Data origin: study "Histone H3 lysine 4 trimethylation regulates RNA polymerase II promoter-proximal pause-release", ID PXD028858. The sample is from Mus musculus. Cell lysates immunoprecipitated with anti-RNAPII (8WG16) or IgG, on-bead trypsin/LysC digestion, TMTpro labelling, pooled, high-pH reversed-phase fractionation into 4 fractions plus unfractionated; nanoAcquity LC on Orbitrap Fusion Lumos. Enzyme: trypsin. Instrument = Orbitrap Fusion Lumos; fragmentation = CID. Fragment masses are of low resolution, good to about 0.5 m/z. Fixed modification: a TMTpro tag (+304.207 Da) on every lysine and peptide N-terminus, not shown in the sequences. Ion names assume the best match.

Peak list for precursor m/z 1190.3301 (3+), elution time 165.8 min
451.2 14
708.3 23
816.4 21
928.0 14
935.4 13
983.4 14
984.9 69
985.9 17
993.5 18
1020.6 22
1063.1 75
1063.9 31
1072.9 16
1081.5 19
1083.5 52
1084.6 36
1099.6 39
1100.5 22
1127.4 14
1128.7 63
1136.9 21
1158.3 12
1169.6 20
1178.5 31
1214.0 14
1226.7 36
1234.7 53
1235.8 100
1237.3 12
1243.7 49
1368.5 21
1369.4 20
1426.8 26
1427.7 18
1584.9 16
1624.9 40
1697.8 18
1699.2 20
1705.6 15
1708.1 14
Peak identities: nothing assigned
Hits: no reliable match